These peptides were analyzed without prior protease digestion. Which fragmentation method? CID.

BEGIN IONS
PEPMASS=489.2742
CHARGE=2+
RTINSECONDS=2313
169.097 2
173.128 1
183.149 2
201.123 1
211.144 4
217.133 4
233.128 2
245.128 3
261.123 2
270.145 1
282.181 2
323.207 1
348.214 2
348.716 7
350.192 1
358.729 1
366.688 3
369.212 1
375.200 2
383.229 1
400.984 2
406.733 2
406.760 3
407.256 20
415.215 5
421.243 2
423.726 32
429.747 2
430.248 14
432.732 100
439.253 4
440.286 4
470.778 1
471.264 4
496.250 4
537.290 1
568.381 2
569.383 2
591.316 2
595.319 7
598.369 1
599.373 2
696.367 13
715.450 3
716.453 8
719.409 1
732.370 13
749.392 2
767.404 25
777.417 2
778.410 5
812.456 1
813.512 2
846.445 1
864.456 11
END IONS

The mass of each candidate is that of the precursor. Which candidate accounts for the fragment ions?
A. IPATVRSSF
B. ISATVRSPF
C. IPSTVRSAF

Which one? A, IPATVRSSF. How many b and y ions match? 11 for A, 6 for B and 6 for C.

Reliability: 99%
Marked peaks: 496.250 is y4; 595.319 is y5; 696.367 is y6; 767.404 is y7; 864.456 is y8; 432.732 is y8(2+); 211.144 is b2; 282.181 is b3; 383.229 is b4; 812.456 is b8; 406.733 is b8(2+); 749.392 is y7-H2O; 375.200 is y7-H2O(2+); 846.445 is y8-H2O; 423.726 is y8-H2O(2+); 183.149 is a2; 169.097 is int(PA); 173.128 is int(TV-CO); 201.123 is int(TV); 270.145 is int(PAT); 369.212 is int(PATV)